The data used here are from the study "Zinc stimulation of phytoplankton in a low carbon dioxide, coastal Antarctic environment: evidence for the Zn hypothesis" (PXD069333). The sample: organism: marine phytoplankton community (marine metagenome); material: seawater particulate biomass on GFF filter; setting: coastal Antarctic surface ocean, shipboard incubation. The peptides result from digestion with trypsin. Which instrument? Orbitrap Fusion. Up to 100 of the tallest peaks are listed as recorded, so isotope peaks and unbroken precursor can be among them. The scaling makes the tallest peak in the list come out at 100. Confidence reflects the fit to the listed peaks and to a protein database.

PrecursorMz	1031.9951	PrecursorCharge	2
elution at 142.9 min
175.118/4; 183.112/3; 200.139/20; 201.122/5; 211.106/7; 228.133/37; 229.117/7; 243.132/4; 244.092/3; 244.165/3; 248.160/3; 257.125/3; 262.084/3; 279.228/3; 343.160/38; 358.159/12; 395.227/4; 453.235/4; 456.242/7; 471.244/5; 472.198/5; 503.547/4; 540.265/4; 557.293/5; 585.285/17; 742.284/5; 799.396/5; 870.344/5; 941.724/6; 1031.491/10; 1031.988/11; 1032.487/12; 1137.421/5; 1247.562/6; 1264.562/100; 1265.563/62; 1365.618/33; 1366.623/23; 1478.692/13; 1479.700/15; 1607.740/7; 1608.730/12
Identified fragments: 248.16 y2+, 395.23 y3+, 1264.56 y10+, 1365.62 y11+, 1478.69 y12+, 1607.74 y13+, 228.13 b2+, 343.16 b3+, 456.24 b4+, 585.29 b5+, 211.11 b2-NH3+, 200.14 a2+, 557.29 a5+, 1031.99 prec++, 201.12 int LD-CO, 229.12 int LD, 243.13 int LE, 257.13 int QQ, 358.16 int DLE, 471.24 int LDLE, 742.28 int PEEEEQ, 1032.49 prec++ isotope, 1265.56 y10+ isotope, 1366.62 y11+ isotope, 1479.70 y12+ isotope, 1608.73 y13+ isotope
Top candidate: NLDLELTPEEEEQQFTK [secure]
Mods: none; Calculated mass: 2061.9742 Da; Mass error: +0.7 ppm; Bonds covered: 8 of 16; Measured neutral mass: 2061.976 Da; Order taken from the database: N1-L2, P8-Q14, T16-K17